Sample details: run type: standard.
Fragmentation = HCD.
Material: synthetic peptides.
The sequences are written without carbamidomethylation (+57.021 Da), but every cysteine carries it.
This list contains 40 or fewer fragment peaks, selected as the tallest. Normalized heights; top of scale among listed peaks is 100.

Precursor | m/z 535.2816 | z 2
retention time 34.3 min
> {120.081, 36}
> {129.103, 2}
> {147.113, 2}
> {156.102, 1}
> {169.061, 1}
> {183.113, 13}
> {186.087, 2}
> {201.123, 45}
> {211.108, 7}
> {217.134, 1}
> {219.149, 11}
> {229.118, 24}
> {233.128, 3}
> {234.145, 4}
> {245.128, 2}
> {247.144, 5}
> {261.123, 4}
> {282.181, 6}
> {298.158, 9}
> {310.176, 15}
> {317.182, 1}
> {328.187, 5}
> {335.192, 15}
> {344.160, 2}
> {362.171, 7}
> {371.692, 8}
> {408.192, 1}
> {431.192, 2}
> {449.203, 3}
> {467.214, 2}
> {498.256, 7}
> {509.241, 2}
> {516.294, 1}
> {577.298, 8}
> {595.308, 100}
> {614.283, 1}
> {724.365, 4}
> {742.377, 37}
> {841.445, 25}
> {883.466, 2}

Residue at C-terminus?
Lysine (K).

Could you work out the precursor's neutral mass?
The m/z less the proton mass (1.00728), all multiplied by 2, is 1068.549 Da.

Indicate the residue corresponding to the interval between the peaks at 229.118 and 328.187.
Observed difference: 99.069. Matching residue: valine (V). Residue mass: 99.068.

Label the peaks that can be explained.
147.113	y1
234.145	y2
335.192	y3
498.256	y4
595.308	y5
298.158	y5^2
742.377	y6
371.692	y6^2
841.445	y7
229.118	b2
328.187	b3
129.103	y1-H2O
317.182	y3-H2O
577.298	y5-H2O
724.365	y6-H2O
211.108	b2-H2O
310.176	b3-H2O
201.123	a2
217.134	int FP-CO
219.149	int VF-CO
233.128	int PY-CO
245.128	int FP
247.144	int VF
261.123	int PY
344.160	int PYT-H2O
362.171	int PYT
408.192	int FPY
449.203	int PYTS
509.241	int FPYT
120.081	F immonium

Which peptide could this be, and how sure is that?
EVVFPYTSK (prob. 99%)

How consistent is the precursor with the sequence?
A theoretical m/z of 535.2819 puts the error at -0.5 ppm.

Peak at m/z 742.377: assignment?
m/z 742.377 = y6; the last 6 residues (FPYTSK), charge 1+.